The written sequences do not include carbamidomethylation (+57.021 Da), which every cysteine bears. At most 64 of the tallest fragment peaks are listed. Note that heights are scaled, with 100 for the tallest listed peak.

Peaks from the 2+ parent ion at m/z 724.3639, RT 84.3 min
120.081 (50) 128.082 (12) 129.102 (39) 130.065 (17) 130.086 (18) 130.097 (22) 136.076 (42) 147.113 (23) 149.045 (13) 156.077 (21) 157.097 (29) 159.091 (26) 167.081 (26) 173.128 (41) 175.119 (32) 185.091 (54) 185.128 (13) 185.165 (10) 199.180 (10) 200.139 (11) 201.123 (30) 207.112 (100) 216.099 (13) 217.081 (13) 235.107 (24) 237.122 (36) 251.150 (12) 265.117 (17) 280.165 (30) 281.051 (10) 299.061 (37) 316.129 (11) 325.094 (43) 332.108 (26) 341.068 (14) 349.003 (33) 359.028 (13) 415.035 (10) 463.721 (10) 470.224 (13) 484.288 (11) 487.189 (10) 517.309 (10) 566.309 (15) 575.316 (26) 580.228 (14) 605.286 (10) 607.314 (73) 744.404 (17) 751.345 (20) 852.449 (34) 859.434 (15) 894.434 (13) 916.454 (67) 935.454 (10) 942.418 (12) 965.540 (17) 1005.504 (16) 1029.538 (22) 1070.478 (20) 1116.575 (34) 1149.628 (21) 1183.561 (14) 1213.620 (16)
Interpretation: SFPSLGDLM[Oxidation]SHLK [99%]
Modified residues: oxidation on M9
Mass error: -3.1 ppm
Explained intensity: 39%
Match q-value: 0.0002
Protein match: Tyrosine-protein kinase JAK1 (JAK1, P23458)
Fragment ions:
120.081 → imm(F)
129.102 → y1-H2O
130.086 → y1-NH3
147.113 → y1
207.112 → a2
235.107 → b2
470.224 → internal-PSLGD
484.288 → y4
575.316 → y11-CH4SO++
607.314 → y11++
744.404 → y6
859.434 → y7
916.454 → y8
965.540 → y9-CH4SO
1029.538 → y9
1116.575 → y10
1149.628 → y11-CH4SO
1213.620 → y11

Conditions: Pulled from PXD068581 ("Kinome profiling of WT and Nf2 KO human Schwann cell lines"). The sample is from Homo sapiens. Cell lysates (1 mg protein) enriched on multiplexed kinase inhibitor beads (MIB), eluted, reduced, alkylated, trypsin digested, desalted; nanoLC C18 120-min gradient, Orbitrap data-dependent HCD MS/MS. Sample details: strain: hTERT ipn02.3 2lambda Schwann cell line; material: cultured Schwann cells; genotype: NF2 knockout; clone: NF2 knockout clone 3; medium: DMEM with 10% fetal bovine serum; extract: multiplexed kinase inhibitor bead (MIB) enrichment. Enzyme used for proteolysis: trypsin. Mass spectrometer Q Exactive HF, fragmentation HCD.